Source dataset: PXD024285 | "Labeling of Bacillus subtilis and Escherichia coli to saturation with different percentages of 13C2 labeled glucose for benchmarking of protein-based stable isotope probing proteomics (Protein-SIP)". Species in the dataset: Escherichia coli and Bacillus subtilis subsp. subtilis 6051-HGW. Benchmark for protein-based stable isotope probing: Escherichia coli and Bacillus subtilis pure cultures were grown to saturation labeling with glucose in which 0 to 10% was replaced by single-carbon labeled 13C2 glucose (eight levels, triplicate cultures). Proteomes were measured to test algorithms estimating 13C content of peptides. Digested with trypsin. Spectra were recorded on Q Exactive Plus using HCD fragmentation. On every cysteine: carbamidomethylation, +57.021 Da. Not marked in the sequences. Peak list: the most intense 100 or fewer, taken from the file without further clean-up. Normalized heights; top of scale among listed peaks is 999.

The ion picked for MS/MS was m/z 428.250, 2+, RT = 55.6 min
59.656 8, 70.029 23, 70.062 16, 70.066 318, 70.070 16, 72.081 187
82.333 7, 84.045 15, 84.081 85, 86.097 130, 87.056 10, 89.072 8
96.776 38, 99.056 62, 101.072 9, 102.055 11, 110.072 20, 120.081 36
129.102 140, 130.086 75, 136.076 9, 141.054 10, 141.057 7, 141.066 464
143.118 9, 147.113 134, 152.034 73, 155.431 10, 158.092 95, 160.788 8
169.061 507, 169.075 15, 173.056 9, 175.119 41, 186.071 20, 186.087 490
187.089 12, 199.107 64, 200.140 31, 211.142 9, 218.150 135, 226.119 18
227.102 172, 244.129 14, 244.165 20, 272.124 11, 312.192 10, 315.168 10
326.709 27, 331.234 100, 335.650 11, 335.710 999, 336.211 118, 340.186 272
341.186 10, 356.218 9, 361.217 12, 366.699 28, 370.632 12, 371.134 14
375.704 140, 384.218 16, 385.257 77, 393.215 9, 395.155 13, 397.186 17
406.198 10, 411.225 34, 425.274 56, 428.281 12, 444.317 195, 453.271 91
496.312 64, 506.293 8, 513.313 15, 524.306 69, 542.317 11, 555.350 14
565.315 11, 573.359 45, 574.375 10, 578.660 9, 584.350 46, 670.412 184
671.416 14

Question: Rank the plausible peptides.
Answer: ANPELLAK
Conf.: 0.99

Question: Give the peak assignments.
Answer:
335.710 → y6^2
169.061 → b2-17
186.087 → b2
70.066 → P immonium
340.186 → int. PEL
444.317 → y4
670.412 → y6
227.102 → int. PE
129.102 → y1-18
218.150 → y2
147.113 → y1
86.097 → L/I immonium
336.211 → y6^2 isotope
331.234 → y3
158.092 → a2
453.271 → int. PELL
84.081 → K-17 immonium
130.086 → y1-17
524.306 → int. PELLA
199.107 → int. PE-28
573.359 → y5
200.140 → y2-18
326.709 → y6-18^2
384.218 → y7-17^2
84.045 → E-18 immonium
555.350 → y5-18
671.416 → y6 isotope
395.155 → b4-17
187.089 → b2 isotope
102.055 → E immonium
87.056 → N immonium
341.186 → int. PEL isotope
356.218 → int. ELL

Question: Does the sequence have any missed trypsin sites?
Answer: Zero.

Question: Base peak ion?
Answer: m/z 335.710, ion y6^2, the last 6 residues (PELLAK), charge 2+.

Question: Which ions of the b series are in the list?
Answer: b2.